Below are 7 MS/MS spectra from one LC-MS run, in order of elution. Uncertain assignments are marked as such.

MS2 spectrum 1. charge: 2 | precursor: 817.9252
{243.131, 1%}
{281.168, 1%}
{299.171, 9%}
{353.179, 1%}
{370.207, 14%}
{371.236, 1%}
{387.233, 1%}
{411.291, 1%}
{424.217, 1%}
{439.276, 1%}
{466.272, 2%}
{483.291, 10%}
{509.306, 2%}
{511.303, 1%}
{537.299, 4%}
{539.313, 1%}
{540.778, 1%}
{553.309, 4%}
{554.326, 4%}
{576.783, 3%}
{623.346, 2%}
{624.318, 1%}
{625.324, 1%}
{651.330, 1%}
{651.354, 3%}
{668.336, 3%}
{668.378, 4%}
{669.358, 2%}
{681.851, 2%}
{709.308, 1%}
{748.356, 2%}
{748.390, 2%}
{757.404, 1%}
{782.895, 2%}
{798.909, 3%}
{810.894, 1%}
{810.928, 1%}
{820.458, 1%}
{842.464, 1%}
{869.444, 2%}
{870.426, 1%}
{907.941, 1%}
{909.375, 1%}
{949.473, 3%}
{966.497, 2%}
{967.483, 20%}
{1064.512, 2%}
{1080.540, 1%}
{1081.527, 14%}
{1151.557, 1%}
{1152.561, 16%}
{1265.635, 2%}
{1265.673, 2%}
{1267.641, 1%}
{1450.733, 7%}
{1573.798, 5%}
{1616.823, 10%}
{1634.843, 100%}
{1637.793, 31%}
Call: AINALANPTTN(deam)SYKR
Est. probability: 99%
Formula: C70H115N21O24
Measured neutral mass: 1633.836 Da
Assignments:
{243.131, 1%} [unassigned]
{281.168, 1%} [unassigned]
{299.171, 9%} [b(3)]
{353.179, 1%} [b(4)-17]
{370.207, 14%} [b(4)]
{371.236, 1%} [unassigned]
{387.233, 1%} [unassigned]
{411.291, 1%} [unassigned]
{424.217, 1%} [unassigned]
{439.276, 1%} [unassigned]
{466.272, 2%} [y(3)]
{483.291, 10%} [b(5)]
{509.306, 2%} [unassigned]
{511.303, 1%} [unassigned]
{537.299, 4%} [b(6)-17]
{539.313, 1%} [unassigned]
{540.778, 1%} [unassigned]
{553.309, 4%} [y(4)]
{554.326, 4%} [b(6)]
{576.783, 3%} [y(10)^2+]
{623.346, 2%} [unassigned]
{624.318, 1%} [y(11)-18^2+]
{625.324, 1%} [unassigned]
{651.330, 1%} [unassigned]
{651.354, 3%} [b(7)-17]
{668.336, 3%} [y(5)]
{668.378, 4%} [b(7)]
{669.358, 2%} [unassigned]
{681.851, 2%} [unassigned]
{709.308, 1%} [unassigned]
{748.356, 2%} [unassigned]
{748.390, 2%} [b(8)-17]
{757.404, 1%} [unassigned]
{782.895, 2%} [unassigned]
{798.909, 3%} [unassigned]
{810.894, 1%} [unassigned]
{810.928, 1%} [unassigned]
{820.458, 1%} [unassigned]
{842.464, 1%} [unassigned]
{869.444, 2%} [unassigned]
{870.426, 1%} [y(7)]
{907.941, 1%} [unassigned]
{909.375, 1%} [unassigned]
{949.473, 3%} [y(8)-18]
{966.497, 2%} [unassigned]
{967.483, 20%} [y(8)]
{1064.512, 2%} [y(9)-17]
{1080.540, 1%} [unassigned]
{1081.527, 14%} [y(9)]
{1151.557, 1%} [b(12)-18]
{1152.561, 16%} [y(10)]
{1265.635, 2%} [y(11)]
{1265.673, 2%} [unassigned]
{1267.641, 1%} [unassigned]
{1450.733, 7%} [y(13)]
{1573.798, 5%} [unassigned]
{1616.823, 10%} [unassigned]
{1634.843, 100%} [parent]
{1637.793, 31%} [unassigned]

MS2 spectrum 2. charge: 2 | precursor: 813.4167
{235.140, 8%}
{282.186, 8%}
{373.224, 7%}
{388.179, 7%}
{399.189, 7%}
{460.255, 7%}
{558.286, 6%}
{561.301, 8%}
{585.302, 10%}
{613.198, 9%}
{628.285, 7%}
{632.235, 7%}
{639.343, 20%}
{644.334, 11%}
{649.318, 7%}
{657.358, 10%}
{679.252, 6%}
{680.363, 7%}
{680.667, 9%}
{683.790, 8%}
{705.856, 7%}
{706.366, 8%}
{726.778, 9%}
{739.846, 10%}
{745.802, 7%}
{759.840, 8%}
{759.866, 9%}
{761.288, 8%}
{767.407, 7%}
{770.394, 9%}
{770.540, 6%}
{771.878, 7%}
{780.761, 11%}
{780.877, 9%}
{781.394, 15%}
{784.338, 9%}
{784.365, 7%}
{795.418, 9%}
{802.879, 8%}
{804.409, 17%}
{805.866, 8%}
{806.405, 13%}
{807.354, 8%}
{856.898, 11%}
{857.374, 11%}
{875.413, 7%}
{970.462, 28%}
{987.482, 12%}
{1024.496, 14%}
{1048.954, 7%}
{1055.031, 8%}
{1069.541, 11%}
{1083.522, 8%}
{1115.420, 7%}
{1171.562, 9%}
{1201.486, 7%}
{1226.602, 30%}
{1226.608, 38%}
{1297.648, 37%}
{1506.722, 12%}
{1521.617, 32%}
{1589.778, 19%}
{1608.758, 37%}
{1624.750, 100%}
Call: SGALAGT(-h2o)VLNDANNQAK
Est. probability: 30%
Measured neutral mass: 1624.819 Da
Assignments:
{235.140, 8%} [unassigned]
{282.186, 8%} [unassigned]
{373.224, 7%} [unassigned]
{388.179, 7%} [unassigned]
{399.189, 7%} [unassigned]
{460.255, 7%} [y(4)]
{558.286, 6%} [unassigned]
{561.301, 8%} [unassigned]
{585.302, 10%} [y(11)^2+]
{613.198, 9%} [unassigned]
{628.285, 7%} [unassigned]
{632.235, 7%} [unassigned]
{639.343, 20%} [b(8)]
{644.334, 11%} [unassigned]
{649.318, 7%} [y(13)^2+]
{657.358, 10%} [unassigned]
{679.252, 6%} [unassigned]
{680.363, 7%} [unassigned]
{680.667, 9%} [unassigned]
{683.790, 8%} [unassigned]
{705.856, 7%} [unassigned]
{706.366, 8%} [unassigned]
{726.778, 9%} [unassigned]
{739.846, 10%} [unassigned]
{745.802, 7%} [unassigned]
{759.840, 8%} [unassigned]
{759.866, 9%} [unassigned]
{761.288, 8%} [unassigned]
{767.407, 7%} [unassigned]
{770.394, 9%} [unassigned]
{770.540, 6%} [unassigned]
{771.878, 7%} [unassigned]
{780.761, 11%} [unassigned]
{780.877, 9%} [unassigned]
{781.394, 15%} [unassigned]
{784.338, 9%} [unassigned]
{784.365, 7%} [unassigned]
{795.418, 9%} [unassigned]
{802.879, 8%} [unassigned]
{804.409, 17%} [parent-18^2+]
{805.866, 8%} [unassigned]
{806.405, 13%} [unassigned]
{807.354, 8%} [unassigned]
{856.898, 11%} [unassigned]
{857.374, 11%} [y(8)-17]
{875.413, 7%} [unassigned]
{970.462, 28%} [y(9)-17]
{987.482, 12%} [y(9)]
{1024.496, 14%} [unassigned]
{1048.954, 7%} [unassigned]
{1055.031, 8%} [unassigned]
{1069.541, 11%} [unassigned]
{1083.522, 8%} [unassigned]
{1115.420, 7%} [unassigned]
{1171.562, 9%} [unassigned]
{1201.486, 7%} [unassigned]
{1226.602, 30%} [unassigned]
{1226.608, 38%} [y(12)]
{1297.648, 37%} [y(13)]
{1506.722, 12%} [unassigned]
{1521.617, 32%} [unassigned]
{1589.778, 19%} [unassigned]
{1608.758, 37%} [unassigned]
{1624.750, 100%} [unassigned]

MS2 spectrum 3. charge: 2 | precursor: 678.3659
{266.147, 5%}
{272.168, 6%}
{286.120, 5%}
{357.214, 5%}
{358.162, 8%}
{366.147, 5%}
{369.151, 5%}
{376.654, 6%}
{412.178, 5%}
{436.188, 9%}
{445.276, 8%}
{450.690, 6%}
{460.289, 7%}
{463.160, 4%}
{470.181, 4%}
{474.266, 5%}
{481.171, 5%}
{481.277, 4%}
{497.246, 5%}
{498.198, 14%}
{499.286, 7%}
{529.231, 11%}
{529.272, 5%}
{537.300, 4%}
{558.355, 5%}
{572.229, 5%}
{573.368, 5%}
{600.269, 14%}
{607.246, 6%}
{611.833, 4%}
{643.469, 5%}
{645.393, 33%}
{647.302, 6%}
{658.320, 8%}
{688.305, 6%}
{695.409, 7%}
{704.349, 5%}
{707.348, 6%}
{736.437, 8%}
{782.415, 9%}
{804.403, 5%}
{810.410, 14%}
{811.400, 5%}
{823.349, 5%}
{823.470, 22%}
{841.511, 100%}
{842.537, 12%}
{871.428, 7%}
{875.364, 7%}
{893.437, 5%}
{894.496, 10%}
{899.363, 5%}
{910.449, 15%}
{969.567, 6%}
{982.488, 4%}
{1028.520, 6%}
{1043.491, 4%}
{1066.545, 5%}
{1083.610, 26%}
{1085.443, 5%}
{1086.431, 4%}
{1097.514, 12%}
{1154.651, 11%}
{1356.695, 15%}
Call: NSAGGQPVSLANLK
Est. probability: 99%
Formula: C57H98N18O20
Measured neutral mass: 1354.717 Da
Assignments:
{266.147, 5%} [unassigned]
{272.168, 6%} [unassigned]
{286.120, 5%} [unassigned]
{357.214, 5%} [y(3)-17]
{358.162, 8%} [unassigned]
{366.147, 5%} [unassigned]
{369.151, 5%} [b(5)-18]
{376.654, 6%} [unassigned]
{412.178, 5%} [unassigned]
{436.188, 9%} [unassigned]
{445.276, 8%} [y(4)]
{450.690, 6%} [unassigned]
{460.289, 7%} [unassigned]
{463.160, 4%} [unassigned]
{470.181, 4%} [unassigned]
{474.266, 5%} [unassigned]
{481.171, 5%} [unassigned]
{481.277, 4%} [unassigned]
{497.246, 5%} [unassigned]
{498.198, 14%} [b(6)-17]
{499.286, 7%} [unassigned]
{529.231, 11%} [unassigned]
{529.272, 5%} [unassigned]
{537.300, 4%} [unassigned]
{558.355, 5%} [y(5)]
{572.229, 5%} [unassigned]
{573.368, 5%} [unassigned]
{600.269, 14%} [unassigned]
{607.246, 6%} [unassigned]
{611.833, 4%} [unassigned]
{643.469, 5%} [unassigned]
{645.393, 33%} [y(6)]
{647.302, 6%} [unassigned]
{658.320, 8%} [unassigned]
{688.305, 6%} [unassigned]
{695.409, 7%} [unassigned]
{704.349, 5%} [unassigned]
{707.348, 6%} [unassigned]
{736.437, 8%} [unassigned]
{782.415, 9%} [unassigned]
{804.403, 5%} [unassigned]
{810.410, 14%} [unassigned]
{811.400, 5%} [unassigned]
{823.349, 5%} [unassigned]
{823.470, 22%} [unassigned]
{841.511, 100%} [y(8)]
{842.537, 12%} [unassigned]
{871.428, 7%} [unassigned]
{875.364, 7%} [unassigned]
{893.437, 5%} [b(10)-18]
{894.496, 10%} [unassigned]
{899.363, 5%} [unassigned]
{910.449, 15%} [unassigned]
{969.567, 6%} [y(9)]
{982.488, 4%} [b(11)]
{1028.520, 6%} [unassigned]
{1043.491, 4%} [unassigned]
{1066.545, 5%} [unassigned]
{1083.610, 26%} [y(11)]
{1085.443, 5%} [unassigned]
{1086.431, 4%} [unassigned]
{1097.514, 12%} [unassigned]
{1154.651, 11%} [y(12)]
{1356.695, 15%} [unassigned]

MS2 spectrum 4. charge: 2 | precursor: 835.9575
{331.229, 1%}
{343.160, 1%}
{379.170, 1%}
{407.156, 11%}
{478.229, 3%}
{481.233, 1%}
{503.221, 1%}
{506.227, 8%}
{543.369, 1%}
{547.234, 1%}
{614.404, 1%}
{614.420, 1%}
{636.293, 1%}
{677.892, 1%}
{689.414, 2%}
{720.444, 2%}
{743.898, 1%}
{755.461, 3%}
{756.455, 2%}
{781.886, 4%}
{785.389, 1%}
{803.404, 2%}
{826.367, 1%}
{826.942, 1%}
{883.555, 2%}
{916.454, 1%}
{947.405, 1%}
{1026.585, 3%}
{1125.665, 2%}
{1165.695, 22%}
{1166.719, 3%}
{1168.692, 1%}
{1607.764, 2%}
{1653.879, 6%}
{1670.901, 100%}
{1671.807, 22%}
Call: YDQVPANKPIVDAIK
Est. probability: 85%
Formula: C76H123N19O23
Measured neutral mass: 1669.900 Da
Assignments:
{331.229, 1%} [y(3)]
{343.160, 1%} [int. DQV]
{379.170, 1%} [unassigned]
{407.156, 11%} [b(3)]
{478.229, 3%} [a(4)]
{481.233, 1%} [unassigned]
{503.221, 1%} [unassigned]
{506.227, 8%} [b(4)]
{543.369, 1%} [unassigned]
{547.234, 1%} [unassigned]
{614.404, 1%} [unassigned]
{614.420, 1%} [unassigned]
{636.293, 1%} [unassigned]
{677.892, 1%} [unassigned]
{689.414, 2%} [unassigned]
{720.444, 2%} [unassigned]
{743.898, 1%} [unassigned]
{755.461, 3%} [y(7)]
{756.455, 2%} [unassigned]
{781.886, 4%} [unassigned]
{785.389, 1%} [unassigned]
{803.404, 2%} [unassigned]
{826.367, 1%} [unassigned]
{826.942, 1%} [parent-18^2+]
{883.555, 2%} [y(8)]
{916.454, 1%} [b(8)]
{947.405, 1%} [unassigned]
{1026.585, 3%} [unassigned]
{1125.665, 2%} [unassigned]
{1165.695, 22%} [y(11)]
{1166.719, 3%} [unassigned]
{1168.692, 1%} [unassigned]
{1607.764, 2%} [unassigned]
{1653.879, 6%} [unassigned]
{1670.901, 100%} [parent]
{1671.807, 22%} [unassigned]

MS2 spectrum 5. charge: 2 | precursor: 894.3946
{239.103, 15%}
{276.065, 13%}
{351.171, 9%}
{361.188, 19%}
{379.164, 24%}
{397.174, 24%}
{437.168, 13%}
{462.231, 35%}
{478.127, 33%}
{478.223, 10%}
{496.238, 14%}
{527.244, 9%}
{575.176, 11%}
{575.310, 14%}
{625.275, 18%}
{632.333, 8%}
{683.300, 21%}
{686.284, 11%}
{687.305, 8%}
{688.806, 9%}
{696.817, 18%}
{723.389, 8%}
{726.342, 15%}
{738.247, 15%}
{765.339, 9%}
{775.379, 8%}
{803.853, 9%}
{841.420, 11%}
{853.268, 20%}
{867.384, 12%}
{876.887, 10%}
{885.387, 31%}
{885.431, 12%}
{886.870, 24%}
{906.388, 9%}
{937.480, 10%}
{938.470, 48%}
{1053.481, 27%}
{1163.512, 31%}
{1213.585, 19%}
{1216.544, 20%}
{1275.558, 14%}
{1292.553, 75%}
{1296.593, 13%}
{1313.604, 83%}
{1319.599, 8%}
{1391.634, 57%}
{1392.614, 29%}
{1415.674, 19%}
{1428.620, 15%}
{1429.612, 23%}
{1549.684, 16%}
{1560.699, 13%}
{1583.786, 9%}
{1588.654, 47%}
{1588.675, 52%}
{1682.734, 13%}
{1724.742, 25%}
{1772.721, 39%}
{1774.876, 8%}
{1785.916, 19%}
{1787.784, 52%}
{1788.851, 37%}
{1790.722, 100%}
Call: DGYTFVSHQQEVGTGY
Est. probability: 80%
Measured neutral mass: 1786.775 Da
Assignments:
{239.103, 15%} [y(2)]
{276.065, 13%} [unassigned]
{351.171, 9%} [unassigned]
{361.188, 19%} [unassigned]
{379.164, 24%} [y(4)-18]
{397.174, 24%} [y(4)]
{437.168, 13%} [b(4)]
{462.231, 35%} [unassigned]
{478.127, 33%} [unassigned]
{478.223, 10%} [y(5)-18]
{496.238, 14%} [y(5)]
{527.244, 9%} [unassigned]
{575.176, 11%} [unassigned]
{575.310, 14%} [unassigned]
{625.275, 18%} [y(6)]
{632.333, 8%} [unassigned]
{683.300, 21%} [b(6)]
{686.284, 11%} [unassigned]
{687.305, 8%} [b(12)-18^2+]
{688.806, 9%} [unassigned]
{696.817, 18%} [unassigned]
{723.389, 8%} [unassigned]
{726.342, 15%} [unassigned]
{738.247, 15%} [unassigned]
{765.339, 9%} [unassigned]
{775.379, 8%} [unassigned]
{803.853, 9%} [b(15)^2+]
{841.420, 11%} [unassigned]
{853.268, 20%} [unassigned]
{867.384, 12%} [unassigned]
{876.887, 10%} [unassigned]
{885.387, 31%} [parent-18^2+]
{885.431, 12%} [unassigned]
{886.870, 24%} [unassigned]
{906.388, 9%} [unassigned]
{937.480, 10%} [unassigned]
{938.470, 48%} [unassigned]
{1053.481, 27%} [unassigned]
{1163.512, 31%} [b(10)]
{1213.585, 19%} [unassigned]
{1216.544, 20%} [unassigned]
{1275.558, 14%} [unassigned]
{1292.553, 75%} [b(11)]
{1296.593, 13%} [unassigned]
{1313.604, 83%} [unassigned]
{1319.599, 8%} [unassigned]
{1391.634, 57%} [b(12)]
{1392.614, 29%} [unassigned]
{1415.674, 19%} [unassigned]
{1428.620, 15%} [unassigned]
{1429.612, 23%} [unassigned]
{1549.684, 16%} [b(14)]
{1560.699, 13%} [unassigned]
{1583.786, 9%} [unassigned]
{1588.654, 47%} [unassigned]
{1588.675, 52%} [b(15)-18]
{1682.734, 13%} [unassigned]
{1724.742, 25%} [unassigned]
{1772.721, 39%} [unassigned]
{1774.876, 8%} [unassigned]
{1785.916, 19%} [unassigned]
{1787.784, 52%} [parent]
{1788.851, 37%} [unassigned]
{1790.722, 100%} [unassigned]

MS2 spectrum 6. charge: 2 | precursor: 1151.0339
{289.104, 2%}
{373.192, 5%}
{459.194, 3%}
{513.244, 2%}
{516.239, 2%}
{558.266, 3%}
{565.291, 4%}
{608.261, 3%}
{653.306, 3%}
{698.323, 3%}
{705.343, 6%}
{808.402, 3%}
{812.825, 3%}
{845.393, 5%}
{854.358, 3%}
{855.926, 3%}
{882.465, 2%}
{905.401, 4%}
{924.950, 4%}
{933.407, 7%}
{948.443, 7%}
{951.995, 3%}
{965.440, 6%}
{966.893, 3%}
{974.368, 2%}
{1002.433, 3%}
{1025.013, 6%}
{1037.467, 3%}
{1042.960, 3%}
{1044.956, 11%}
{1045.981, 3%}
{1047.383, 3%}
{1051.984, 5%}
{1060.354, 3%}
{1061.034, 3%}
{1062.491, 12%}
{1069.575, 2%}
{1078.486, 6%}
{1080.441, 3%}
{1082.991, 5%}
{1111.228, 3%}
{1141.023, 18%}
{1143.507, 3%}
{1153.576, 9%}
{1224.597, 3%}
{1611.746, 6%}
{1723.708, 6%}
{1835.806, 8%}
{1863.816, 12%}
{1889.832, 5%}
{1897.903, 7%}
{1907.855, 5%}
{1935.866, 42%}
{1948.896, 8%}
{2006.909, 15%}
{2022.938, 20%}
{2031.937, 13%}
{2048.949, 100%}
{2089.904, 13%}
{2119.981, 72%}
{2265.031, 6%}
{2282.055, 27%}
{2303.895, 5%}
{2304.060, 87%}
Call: VIC(cam)QGFTGSQGTFHSEQAIAY
Est. probability: 55%
Measured neutral mass: 2300.053 Da
Assignments:
{289.104, 2%} [unassigned]
{373.192, 5%} [b(3)]
{459.194, 3%} [unassigned]
{513.244, 2%} [unassigned]
{516.239, 2%} [unassigned]
{558.266, 3%} [b(5)]
{565.291, 4%} [y(5)]
{608.261, 3%} [unassigned]
{653.306, 3%} [unassigned]
{698.323, 3%} [unassigned]
{705.343, 6%} [b(6)]
{808.402, 3%} [unassigned]
{812.825, 3%} [unassigned]
{845.393, 5%} [b(8)-18]
{854.358, 3%} [unassigned]
{855.926, 3%} [unassigned]
{882.465, 2%} [unassigned]
{905.401, 4%} [unassigned]
{924.950, 4%} [unassigned]
{933.407, 7%} [b(9)-17]
{948.443, 7%} [unassigned]
{951.995, 3%} [unassigned]
{965.440, 6%} [unassigned]
{966.893, 3%} [unassigned]
{974.368, 2%} [unassigned]
{1002.433, 3%} [unassigned]
{1025.013, 6%} [unassigned]
{1037.467, 3%} [unassigned]
{1042.960, 3%} [unassigned]
{1044.956, 11%} [y(19)^2+]
{1045.981, 3%} [unassigned]
{1047.383, 3%} [unassigned]
{1051.984, 5%} [b(20)-17^2+]
{1060.354, 3%} [unassigned]
{1061.034, 3%} [unassigned]
{1062.491, 12%} [unassigned]
{1069.575, 2%} [unassigned]
{1078.486, 6%} [b(10)]
{1080.441, 3%} [unassigned]
{1082.991, 5%} [unassigned]
{1111.228, 3%} [unassigned]
{1141.023, 18%} [unassigned]
{1143.507, 3%} [unassigned]
{1153.576, 9%} [unassigned]
{1224.597, 3%} [unassigned]
{1611.746, 6%} [unassigned]
{1723.708, 6%} [unassigned]
{1835.806, 8%} [unassigned]
{1863.816, 12%} [unassigned]
{1889.832, 5%} [unassigned]
{1897.903, 7%} [unassigned]
{1907.855, 5%} [unassigned]
{1935.866, 42%} [b(18)]
{1948.896, 8%} [unassigned]
{2006.909, 15%} [unassigned]
{2022.938, 20%} [unassigned]
{2031.937, 13%} [b(19)-17]
{2048.949, 100%} [b(19)]
{2089.904, 13%} [unassigned]
{2119.981, 72%} [b(20)]
{2265.031, 6%} [unassigned]
{2282.055, 27%} [unassigned]
{2303.895, 5%} [unassigned]
{2304.060, 87%} [unassigned]

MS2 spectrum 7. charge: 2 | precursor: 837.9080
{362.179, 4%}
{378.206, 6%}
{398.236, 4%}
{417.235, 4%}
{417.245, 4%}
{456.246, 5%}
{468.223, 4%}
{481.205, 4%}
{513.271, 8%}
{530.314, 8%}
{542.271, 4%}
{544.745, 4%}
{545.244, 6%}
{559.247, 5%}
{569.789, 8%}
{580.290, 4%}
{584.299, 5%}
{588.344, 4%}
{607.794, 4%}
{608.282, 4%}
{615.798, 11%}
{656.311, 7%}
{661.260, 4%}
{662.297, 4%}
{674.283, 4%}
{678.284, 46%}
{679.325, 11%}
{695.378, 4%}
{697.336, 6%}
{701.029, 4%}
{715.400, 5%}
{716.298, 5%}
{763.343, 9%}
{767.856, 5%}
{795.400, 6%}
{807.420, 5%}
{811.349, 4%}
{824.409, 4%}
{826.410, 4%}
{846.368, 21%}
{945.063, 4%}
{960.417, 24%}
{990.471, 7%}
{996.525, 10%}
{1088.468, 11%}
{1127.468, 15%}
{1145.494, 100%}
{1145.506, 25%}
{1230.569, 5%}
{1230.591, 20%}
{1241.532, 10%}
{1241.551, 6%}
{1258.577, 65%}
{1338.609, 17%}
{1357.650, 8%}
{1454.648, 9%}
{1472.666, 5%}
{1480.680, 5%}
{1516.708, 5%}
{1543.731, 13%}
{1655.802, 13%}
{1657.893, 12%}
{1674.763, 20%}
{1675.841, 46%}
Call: RYDQDPANQGIVDAL
Est. probability: 99%
Formula: C71H111N21O26
Measured neutral mass: 1673.801 Da
Assignments:
{362.179, 4%} [unassigned]
{378.206, 6%} [unassigned]
{398.236, 4%} [int. QGIV]
{417.235, 4%} [y(4)]
{417.245, 4%} [unassigned]
{456.246, 5%} [unassigned]
{468.223, 4%} [int. PANQG]
{481.205, 4%} [unassigned]
{513.271, 8%} [unassigned]
{530.314, 8%} [y(5)]
{542.271, 4%} [unassigned]
{544.745, 4%} [b(9)^2+]
{545.244, 6%} [b(4)-18]
{559.247, 5%} [unassigned]
{569.789, 8%} [unassigned]
{580.290, 4%} [unassigned]
{584.299, 5%} [unassigned]
{588.344, 4%} [unassigned]
{607.794, 4%} [unassigned]
{608.282, 4%} [unassigned]
{615.798, 11%} [unassigned]
{656.311, 7%} [unassigned]
{661.260, 4%} [b(5)-17]
{662.297, 4%} [unassigned]
{674.283, 4%} [unassigned]
{678.284, 46%} [b(5)]
{679.325, 11%} [b(12)^2+]
{695.378, 4%} [unassigned]
{697.336, 6%} [unassigned]
{701.029, 4%} [unassigned]
{715.400, 5%} [y(7)]
{716.298, 5%} [unassigned]
{763.343, 9%} [b(14)-18^2+]
{767.856, 5%} [unassigned]
{795.400, 6%} [unassigned]
{807.420, 5%} [unassigned]
{811.349, 4%} [unassigned]
{824.409, 4%} [unassigned]
{826.410, 4%} [unassigned]
{846.368, 21%} [b(7)]
{945.063, 4%} [unassigned]
{960.417, 24%} [b(8)]
{990.471, 7%} [unassigned]
{996.525, 10%} [unassigned]
{1088.468, 11%} [b(9)]
{1127.468, 15%} [b(10)-18]
{1145.494, 100%} [b(10)]
{1145.506, 25%} [unassigned]
{1230.569, 5%} [unassigned]
{1230.591, 20%} [a(11)]
{1241.532, 10%} [unassigned]
{1241.551, 6%} [b(11)-17]
{1258.577, 65%} [b(11)]
{1338.609, 17%} [y(13)-17]
{1357.650, 8%} [b(12)]
{1454.648, 9%} [b(13)-18]
{1472.666, 5%} [b(13)]
{1480.680, 5%} [unassigned]
{1516.708, 5%} [unassigned]
{1543.731, 13%} [b(14)]
{1655.802, 13%} [unassigned]
{1657.893, 12%} [unassigned]
{1674.763, 20%} [unassigned]
{1675.841, 46%} [unassigned]

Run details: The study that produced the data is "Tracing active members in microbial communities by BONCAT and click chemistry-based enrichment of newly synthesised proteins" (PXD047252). Species in the dataset: Saccharomyces cerevisiae and Escherichia coli str. K-12 substr. W3110. The study develops a workflow to enrich newly synthesised proteins labelled by BONCAT (azidohomoalanine) using click chemistry and streptavidin affinity capture for metaproteomics. It was tested on a mixture of AHA-labelled E. coli shifted from glucose to lactose and unlabelled yeast. It was then applied to a laboratory biogas reactor community shifted from glucose to ethanol. Experimental condition: extract: newly synthesised protein eluate (amino acid-blocked streptavidin beads). The proteins had been digested by trypsin. Note that the instrument was Bruker Daltonics timsTOF series.